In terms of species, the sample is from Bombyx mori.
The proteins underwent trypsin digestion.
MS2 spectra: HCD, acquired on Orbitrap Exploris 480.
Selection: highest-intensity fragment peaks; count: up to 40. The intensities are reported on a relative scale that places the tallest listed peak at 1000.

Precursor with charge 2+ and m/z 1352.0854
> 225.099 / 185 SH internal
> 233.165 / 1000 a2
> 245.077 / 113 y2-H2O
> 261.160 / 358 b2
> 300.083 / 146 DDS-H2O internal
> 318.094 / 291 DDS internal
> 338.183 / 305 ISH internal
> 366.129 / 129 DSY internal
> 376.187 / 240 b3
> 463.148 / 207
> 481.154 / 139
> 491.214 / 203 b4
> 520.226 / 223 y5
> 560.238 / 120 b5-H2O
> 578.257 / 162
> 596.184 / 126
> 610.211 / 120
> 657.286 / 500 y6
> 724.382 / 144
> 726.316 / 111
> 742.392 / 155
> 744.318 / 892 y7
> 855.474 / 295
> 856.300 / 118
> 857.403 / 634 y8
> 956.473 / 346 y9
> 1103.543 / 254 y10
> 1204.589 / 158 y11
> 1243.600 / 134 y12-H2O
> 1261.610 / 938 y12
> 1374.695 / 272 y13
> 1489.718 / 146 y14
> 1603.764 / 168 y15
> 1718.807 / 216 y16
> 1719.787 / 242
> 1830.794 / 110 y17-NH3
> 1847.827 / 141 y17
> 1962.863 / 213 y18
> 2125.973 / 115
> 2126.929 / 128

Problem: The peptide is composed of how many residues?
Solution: The peptide is 24 residues long.

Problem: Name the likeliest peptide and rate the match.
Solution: FIDDSYDEDNDIGTFVISHIGSED
Confidence in the match: near certain, 99%
Runners-up: none

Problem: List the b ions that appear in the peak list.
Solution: b2, b3 and b4.